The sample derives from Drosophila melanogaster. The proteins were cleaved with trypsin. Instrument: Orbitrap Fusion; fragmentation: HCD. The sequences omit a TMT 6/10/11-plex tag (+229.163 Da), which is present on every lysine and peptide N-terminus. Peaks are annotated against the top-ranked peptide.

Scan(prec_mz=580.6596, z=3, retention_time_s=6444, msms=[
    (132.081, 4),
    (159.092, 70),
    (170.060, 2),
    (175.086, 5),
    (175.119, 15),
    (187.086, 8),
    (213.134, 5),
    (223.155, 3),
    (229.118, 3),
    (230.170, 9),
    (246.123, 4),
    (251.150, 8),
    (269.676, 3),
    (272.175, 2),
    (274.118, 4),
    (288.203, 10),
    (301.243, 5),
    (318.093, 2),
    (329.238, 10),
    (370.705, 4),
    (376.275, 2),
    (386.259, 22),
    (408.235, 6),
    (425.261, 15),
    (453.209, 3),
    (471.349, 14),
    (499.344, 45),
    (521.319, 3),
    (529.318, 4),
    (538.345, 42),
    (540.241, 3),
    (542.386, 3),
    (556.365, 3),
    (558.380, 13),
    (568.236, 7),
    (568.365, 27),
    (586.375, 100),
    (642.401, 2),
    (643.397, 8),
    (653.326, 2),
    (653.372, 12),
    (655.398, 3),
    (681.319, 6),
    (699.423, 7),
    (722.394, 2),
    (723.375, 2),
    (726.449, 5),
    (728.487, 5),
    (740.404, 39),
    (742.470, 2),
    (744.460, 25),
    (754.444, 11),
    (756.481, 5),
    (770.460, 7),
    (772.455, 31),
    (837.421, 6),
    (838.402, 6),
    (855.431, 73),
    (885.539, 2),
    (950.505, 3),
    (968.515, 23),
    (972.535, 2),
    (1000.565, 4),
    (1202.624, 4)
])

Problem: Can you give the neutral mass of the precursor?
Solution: 1738.957 Da, obtained as 3 × (m/z − 1.00728).

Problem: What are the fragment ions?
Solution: immonium W = 159.092, y1 = 175.119, y3 2+ = 213.134, internal LH-CO = 223.155, internal LD = 229.118, cleaved tag = 230.170, internal SW-CO = 246.123, internal LH = 251.150, y4 2+ = 269.676, internal SW = 274.118, y2 = 288.203, a1 = 301.243, internal DSD = 318.093, b1 = 329.238, y6 2+ = 370.705, b2 = 386.259, y3-NH3 = 408.235, y3 = 425.261, internal SDLH = 453.209, a3 = 471.349, b3 = 499.344, y4-NH3 = 521.319, y4 = 538.345, a4 = 558.380, b4-H2O = 568.365, b4 = 586.375, y5 = 653.372, y6-H2O = 722.394, y6-NH3 = 723.375, y6 = 740.404, a5 = 744.460, b5-H2O = 754.444, b5 = 772.455, y7-H2O = 837.421, y7-NH3 = 838.402, y7 = 855.431, b6 = 885.539, y8-H2O = 950.505, y8 = 968.515, b7 = 1000.565, b9 = 1202.624

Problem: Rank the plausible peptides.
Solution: {"VGLSWLDSDLHLR": "99%"}